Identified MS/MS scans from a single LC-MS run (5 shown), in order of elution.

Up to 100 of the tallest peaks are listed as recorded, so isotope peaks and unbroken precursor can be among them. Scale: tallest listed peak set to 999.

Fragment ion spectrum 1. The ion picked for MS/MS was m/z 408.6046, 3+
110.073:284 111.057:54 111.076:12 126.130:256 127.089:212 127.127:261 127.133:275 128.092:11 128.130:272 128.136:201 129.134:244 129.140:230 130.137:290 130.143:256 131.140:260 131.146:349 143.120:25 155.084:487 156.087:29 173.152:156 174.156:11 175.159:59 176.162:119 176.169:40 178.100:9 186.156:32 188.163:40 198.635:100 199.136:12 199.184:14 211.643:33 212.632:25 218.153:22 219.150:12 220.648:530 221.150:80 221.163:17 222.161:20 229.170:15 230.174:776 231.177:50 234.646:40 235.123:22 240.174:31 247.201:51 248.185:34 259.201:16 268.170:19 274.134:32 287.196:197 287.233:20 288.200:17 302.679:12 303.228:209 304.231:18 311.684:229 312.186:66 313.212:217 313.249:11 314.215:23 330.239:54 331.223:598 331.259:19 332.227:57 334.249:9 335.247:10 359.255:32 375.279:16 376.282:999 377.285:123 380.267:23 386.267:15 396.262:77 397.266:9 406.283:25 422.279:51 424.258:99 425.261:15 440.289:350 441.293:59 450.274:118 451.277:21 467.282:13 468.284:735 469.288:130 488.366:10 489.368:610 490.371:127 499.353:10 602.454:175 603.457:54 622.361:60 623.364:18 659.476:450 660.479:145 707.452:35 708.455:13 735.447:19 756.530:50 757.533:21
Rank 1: (+229.16)-THPGLIK(+229.16) 99%
Interpreted peaks:
mz,ion
110.073,immonium H
111.076,immonium H 13C
126.130,reporter ion
127.089,internal-PG-CO
127.127,reporter ion
127.133,reporter ion
128.092,internal-PG-CO 13C
128.130,reporter ion
128.136,reporter ion
129.134,reporter ion
129.140,reporter ion
130.137,reporter ion
130.143,reporter ion
131.140,reporter ion
131.146,reporter ion
155.084,internal-PG
156.087,internal-PG 13C
230.174,tag ion
231.177,tag ion 13C
234.646,b2²⁺
235.123,internal-HP
268.170,internal-PGL
302.679,b4-H2O²⁺
303.228,a1
304.231,a1 13C
311.684,b4²⁺
312.186,b4²⁺ 13C
330.239,y4²⁺
331.223,b1
332.227,b1 13C
359.255,y1-NH3
376.282,y1
377.285,y1 13C
440.289,a2
441.293,a2 13C
450.274,b2-H2O
451.277,b2-H2O 13C
468.284,b2
469.288,b2 13C
489.368,y2
490.371,y2 13C
602.454,y3
603.457,y3 13C
622.361,b4
623.364,b4 13C
659.476,y4
660.479,y4 13C
707.452,a5
708.455,a5 13C
735.447,b5
756.530,y5
757.533,y5 13C

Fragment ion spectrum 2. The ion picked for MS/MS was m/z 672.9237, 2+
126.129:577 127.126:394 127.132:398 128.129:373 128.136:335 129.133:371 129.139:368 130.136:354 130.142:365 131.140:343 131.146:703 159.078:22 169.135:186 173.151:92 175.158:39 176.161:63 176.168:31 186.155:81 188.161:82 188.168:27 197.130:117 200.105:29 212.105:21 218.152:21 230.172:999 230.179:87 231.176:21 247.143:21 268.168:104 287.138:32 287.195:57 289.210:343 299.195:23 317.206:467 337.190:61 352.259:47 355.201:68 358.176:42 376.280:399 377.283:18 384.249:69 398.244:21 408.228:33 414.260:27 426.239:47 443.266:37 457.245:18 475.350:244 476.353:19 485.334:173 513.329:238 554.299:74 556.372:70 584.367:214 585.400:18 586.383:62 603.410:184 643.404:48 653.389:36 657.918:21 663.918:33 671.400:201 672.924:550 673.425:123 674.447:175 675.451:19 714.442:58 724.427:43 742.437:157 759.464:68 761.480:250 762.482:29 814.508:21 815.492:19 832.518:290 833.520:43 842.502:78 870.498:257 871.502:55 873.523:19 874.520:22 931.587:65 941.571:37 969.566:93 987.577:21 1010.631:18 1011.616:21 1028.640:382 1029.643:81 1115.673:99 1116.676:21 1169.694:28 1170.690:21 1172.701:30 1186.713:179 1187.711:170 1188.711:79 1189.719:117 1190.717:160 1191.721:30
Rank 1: (+229.16)-SPVASAQVK(+229.16) 99%
Interpreted peaks:
mz,ion
126.129,reporter ion
127.126,reporter ion
127.132,reporter ion
128.129,reporter ion
128.136,reporter ion
129.133,reporter ion
129.139,reporter ion
130.136,reporter ion
130.142,reporter ion
131.140,reporter ion
131.146,reporter ion
159.078,internal-AS
169.135,internal-PV-CO
197.130,internal-PV
200.105,internal-AQ
230.172,tag ion
231.176,tag ion 13C
268.168,internal-PVA
287.138,internal-SAQ
289.210,a1
317.206,b1
355.201,internal-PVAS
358.176,internal-ASAQ
376.280,y1
377.283,y1 13C
414.260,b2
426.239,internal-PVASA
475.350,y2
476.353,y2 13C
485.334,a3
513.329,b3
554.299,internal-PVASAQ
556.372,a4
584.367,b4
585.400,y3-H2O
586.383,y3-NH3
603.410,y3
653.389,b5-H2O
663.918,prec-H2O²⁺
672.924,prec²⁺
673.425,prec²⁺ 13C
714.442,a6
724.427,b6-H2O
742.437,b6
761.480,y5
762.482,y5 13C
814.508,y6-H2O
815.492,y6-NH3
832.518,y6
833.520,y6 13C
842.502,a7
870.498,b7
871.502,b7 13C
931.587,y7
941.571,a8
969.566,b8
1010.631,y8-H2O
1011.616,y8-NH3
1028.640,y8
1029.643,y8 13C

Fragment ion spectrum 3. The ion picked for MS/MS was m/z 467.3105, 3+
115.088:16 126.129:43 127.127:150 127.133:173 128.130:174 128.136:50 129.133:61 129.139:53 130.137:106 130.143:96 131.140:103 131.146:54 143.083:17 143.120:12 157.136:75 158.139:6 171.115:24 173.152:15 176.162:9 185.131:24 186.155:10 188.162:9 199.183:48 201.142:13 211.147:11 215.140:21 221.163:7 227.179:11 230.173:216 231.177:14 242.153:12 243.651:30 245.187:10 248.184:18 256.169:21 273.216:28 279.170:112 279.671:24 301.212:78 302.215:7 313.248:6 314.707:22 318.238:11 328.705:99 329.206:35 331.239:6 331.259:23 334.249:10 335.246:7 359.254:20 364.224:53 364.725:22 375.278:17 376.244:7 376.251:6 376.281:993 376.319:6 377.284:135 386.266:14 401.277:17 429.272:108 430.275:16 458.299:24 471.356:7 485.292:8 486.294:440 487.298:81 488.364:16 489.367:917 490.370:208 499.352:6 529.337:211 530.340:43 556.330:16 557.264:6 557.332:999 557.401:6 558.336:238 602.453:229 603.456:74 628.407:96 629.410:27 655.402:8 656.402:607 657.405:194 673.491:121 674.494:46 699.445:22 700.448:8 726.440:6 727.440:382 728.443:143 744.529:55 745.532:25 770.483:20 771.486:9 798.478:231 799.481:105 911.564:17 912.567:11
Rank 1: (+229.16)-AQGAVAALLK(+229.16) 99%
Interpreted peaks:
mz,ion
115.088,internal-AA-CO
126.129,reporter ion
127.127,reporter ion
127.133,reporter ion
128.130,reporter ion
128.136,reporter ion
129.133,reporter ion
129.139,reporter ion
130.137,reporter ion
130.143,reporter ion
131.140,reporter ion
131.146,reporter ion
143.083,internal-AA
143.120,internal-AV-CO
157.136,internal-AL-CO
158.139,internal-AL-CO 13C
171.115,internal-AV
185.131,internal-AL
199.183,internal-LL-CO
227.179,internal-LL
230.173,tag ion
231.177,tag ion 13C
242.153,internal-AVA
245.187,y2²⁺
256.169,internal-AAL
273.216,a1
301.212,b1
302.215,b1 13C
359.254,y1-NH3
376.281,y1
377.284,y1 13C
401.277,a2
429.272,b2
430.275,b2 13C
458.299,a3
471.356,y2-H2O
486.294,b3
487.298,b3 13C
489.367,y2
490.370,y2 13C
529.337,a4
530.340,a4 13C
557.332,b4
558.336,b4 13C
602.453,y3
603.456,y3 13C
628.407,a5
629.410,a5 13C
656.402,b5
657.405,b5 13C
673.491,y4
674.494,y4 13C
699.445,a6
700.448,a6 13C
727.440,b6
728.443,b6 13C
744.529,y5
745.532,y5 13C
770.483,a7
771.486,a7 13C
798.478,b7
799.481,b7 13C
911.564,b8
912.567,b8 13C

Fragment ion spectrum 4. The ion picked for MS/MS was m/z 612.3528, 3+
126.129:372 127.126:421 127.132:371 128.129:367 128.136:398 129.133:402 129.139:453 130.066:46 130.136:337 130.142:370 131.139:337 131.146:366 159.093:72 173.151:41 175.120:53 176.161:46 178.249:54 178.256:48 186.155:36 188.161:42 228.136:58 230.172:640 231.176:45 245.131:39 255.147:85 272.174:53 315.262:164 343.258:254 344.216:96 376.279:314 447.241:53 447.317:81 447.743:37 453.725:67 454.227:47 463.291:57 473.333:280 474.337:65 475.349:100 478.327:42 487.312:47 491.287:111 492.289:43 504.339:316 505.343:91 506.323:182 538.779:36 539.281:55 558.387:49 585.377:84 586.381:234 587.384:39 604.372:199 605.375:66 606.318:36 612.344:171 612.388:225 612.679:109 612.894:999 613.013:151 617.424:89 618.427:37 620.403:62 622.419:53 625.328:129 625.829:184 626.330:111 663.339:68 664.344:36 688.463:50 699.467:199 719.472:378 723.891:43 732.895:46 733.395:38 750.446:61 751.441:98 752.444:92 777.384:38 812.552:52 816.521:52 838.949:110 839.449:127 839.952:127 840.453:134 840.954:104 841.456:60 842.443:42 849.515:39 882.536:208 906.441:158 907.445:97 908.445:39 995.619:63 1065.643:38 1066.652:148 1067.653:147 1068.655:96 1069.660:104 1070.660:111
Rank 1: (+229.16)-AGTM(+15.99)GWGLGAALGAK(+229.16) 99%
Interpreted peaks:
mz,ion
126.129,reporter ion
127.126,reporter ion
127.132,reporter ion
128.129,reporter ion
128.136,reporter ion
129.133,reporter ion
129.139,reporter ion
130.136,reporter ion
130.142,reporter ion
131.139,reporter ion
131.146,reporter ion
159.093,immonium W
230.172,tag ion
231.176,tag ion 13C
376.279,y1
447.317,y2
487.312,y3-NH3
504.339,y3
505.343,y3 13C
606.318,b4
617.424,y4
618.427,y4 13C
663.339,b5
664.344,b5 13C
688.463,y5
816.521,y7
842.443,b7-CH4SO
906.441,b7
907.445,b7 13C
908.445,b7 13C2

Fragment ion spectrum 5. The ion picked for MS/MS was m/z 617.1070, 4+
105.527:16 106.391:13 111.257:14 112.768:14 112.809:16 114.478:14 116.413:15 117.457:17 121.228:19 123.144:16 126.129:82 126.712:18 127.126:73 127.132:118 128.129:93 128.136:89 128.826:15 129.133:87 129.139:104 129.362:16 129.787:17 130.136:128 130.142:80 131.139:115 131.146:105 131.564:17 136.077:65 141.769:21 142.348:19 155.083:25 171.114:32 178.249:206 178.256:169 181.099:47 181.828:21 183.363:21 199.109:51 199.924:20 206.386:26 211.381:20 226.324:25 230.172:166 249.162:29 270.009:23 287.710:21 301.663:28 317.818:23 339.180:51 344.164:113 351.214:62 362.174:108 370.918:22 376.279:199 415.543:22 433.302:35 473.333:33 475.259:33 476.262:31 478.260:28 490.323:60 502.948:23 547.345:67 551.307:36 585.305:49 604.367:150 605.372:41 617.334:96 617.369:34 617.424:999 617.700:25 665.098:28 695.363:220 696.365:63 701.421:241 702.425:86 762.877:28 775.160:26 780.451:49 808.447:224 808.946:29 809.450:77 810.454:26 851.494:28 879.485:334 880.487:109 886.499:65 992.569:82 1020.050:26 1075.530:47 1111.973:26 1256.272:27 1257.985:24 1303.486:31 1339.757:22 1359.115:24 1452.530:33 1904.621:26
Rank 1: (+229.16)-GYTSGLAIPTYIINAPGGGGK(+229.16) 99%
Interpreted peaks:
mz,ion
126.129,reporter ion
127.126,reporter ion
127.132,reporter ion
128.129,reporter ion
128.136,reporter ion
129.133,reporter ion
129.139,reporter ion
130.136,reporter ion
130.142,reporter ion
131.139,reporter ion
131.146,reporter ion
136.077,immonium Y
155.083,internal-PG
171.114,internal-GL
181.099,internal-PT-H2O
199.109,internal-PT
230.172,tag ion
344.164,internal-PTY-H2O
351.214,y6²⁺
362.174,internal-PTY
376.279,y1
433.302,y2
475.259,internal-IPTY
490.323,y3
547.345,y4
551.307,b3
604.367,y5
605.372,y5 13C
695.363,b5
696.365,b5 13C
701.421,y6
702.425,y6 13C
780.451,a6
808.447,b6
809.450,b6 13C
810.454,b6 13C2
851.494,a7
879.485,b7
880.487,b7 13C
886.499,y8
992.569,b8

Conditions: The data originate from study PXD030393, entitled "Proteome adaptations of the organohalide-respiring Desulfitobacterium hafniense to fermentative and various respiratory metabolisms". Taxon: Desulfitobacterium hafniense DCB-2. Cell pellets sonicated, SDS-solubilised, FASP digestion with Lys-C/trypsin, TMT10plex labelling, pooled, OFF-Gel fractionation into 12 fractions; nano RP C18 LC on Orbitrap Fusion Lumos, top-speed DDA with HCD. Recorded for this sample: strain: DCB-2; material: cells; extract: OFF-Gel peptide fraction; fraction: 12. Enzyme used for proteolysis: trypsin. Fragment spectra were generated by HCD and measured on Orbitrap Fusion Lumos.